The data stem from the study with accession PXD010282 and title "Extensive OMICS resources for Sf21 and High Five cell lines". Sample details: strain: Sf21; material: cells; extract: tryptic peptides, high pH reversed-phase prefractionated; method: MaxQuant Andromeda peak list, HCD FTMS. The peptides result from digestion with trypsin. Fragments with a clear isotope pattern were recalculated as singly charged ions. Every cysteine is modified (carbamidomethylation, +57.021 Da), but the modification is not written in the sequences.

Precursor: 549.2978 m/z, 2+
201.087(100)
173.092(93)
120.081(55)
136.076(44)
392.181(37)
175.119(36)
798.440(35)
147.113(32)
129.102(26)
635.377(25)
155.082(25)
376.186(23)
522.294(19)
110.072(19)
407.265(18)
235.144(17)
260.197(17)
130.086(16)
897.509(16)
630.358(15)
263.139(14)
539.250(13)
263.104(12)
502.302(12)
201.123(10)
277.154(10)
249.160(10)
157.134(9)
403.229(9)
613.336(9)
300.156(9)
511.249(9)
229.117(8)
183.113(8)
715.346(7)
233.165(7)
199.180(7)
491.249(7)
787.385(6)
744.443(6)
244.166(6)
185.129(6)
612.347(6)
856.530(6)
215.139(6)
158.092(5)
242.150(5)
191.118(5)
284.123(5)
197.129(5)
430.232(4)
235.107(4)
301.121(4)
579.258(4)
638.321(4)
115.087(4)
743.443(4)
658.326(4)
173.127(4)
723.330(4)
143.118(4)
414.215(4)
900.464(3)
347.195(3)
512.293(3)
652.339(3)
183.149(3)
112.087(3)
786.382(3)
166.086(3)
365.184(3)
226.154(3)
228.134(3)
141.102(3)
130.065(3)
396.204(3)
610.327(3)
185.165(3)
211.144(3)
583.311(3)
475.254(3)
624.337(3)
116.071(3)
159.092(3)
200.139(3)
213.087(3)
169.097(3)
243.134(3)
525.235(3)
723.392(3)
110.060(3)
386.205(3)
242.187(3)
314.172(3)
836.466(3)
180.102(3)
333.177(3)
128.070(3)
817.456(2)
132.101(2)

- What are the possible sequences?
  1. AEVYLDFIK (prob. 99%)

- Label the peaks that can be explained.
  147.113 y1; 260.197 y2; 407.265 y3; 522.294 y4; 635.377 y5; 798.440 y6; 897.509 y7; 201.087 b2; 300.156 b3; 129.102 y1-H2O; 130.086 y1-NH3; 242.187 y2-H2O; 173.092 a2; 201.123 EV-CO internal; 229.117 EV internal; 235.107 DF-CO internal; 235.144 VY-CO internal; 249.160 YL-CO internal; 263.104 DF internal; 263.139 VY internal; 277.154 YL internal; 376.186 LDF internal; 392.181 EVY internal; 491.249 VYLD internal; 539.250 YLDF internal; 120.081 F immonium; 136.076 Y immonium